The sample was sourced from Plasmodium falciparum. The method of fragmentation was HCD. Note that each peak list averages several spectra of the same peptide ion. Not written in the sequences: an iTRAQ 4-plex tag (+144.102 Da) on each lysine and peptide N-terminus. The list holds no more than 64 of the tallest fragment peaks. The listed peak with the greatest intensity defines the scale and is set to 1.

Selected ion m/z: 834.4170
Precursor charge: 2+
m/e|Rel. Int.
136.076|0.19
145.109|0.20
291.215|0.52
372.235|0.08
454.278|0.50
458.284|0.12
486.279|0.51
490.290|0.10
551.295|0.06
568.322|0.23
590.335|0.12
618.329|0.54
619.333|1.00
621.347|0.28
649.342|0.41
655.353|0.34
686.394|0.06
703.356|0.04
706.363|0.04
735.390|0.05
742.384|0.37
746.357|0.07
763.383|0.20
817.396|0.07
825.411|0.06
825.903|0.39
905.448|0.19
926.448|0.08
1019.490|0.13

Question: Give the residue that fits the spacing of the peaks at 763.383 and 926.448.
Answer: The peaks are 163.065 apart, matching tyrosine (Y) with residue mass 163.063.

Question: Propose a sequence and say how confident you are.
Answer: INNYNYSSNYK [0.99]

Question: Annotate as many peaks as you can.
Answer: {"y1": 291.22, "b3": 486.28, "y2": 454.28, "b4": 649.34, "precursor-17^2": 825.90, "y5": 742.38, "y4": 655.35, "a4": 621.35, "y3": 568.32, "b5": 763.38, "cleaved tag": 145.11, "Imm-Y": 136.08, "y6": 905.45, "y7": 1019.49, "a3": 458.28, "b2": 372.24, "b6": 926.45, "b5-17": 746.36, "precursor-18^2": 825.41, "y3-17": 551.30, "a5": 735.39}

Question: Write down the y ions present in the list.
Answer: y1, y2, y3, y4, y5, y6 and y7.

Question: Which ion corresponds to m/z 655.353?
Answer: m/z 655.353 is identified as y4, representing the last 4 residues (SNYK), charge 1+.

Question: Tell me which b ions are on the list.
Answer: b2, b3, b4, b5 and b6.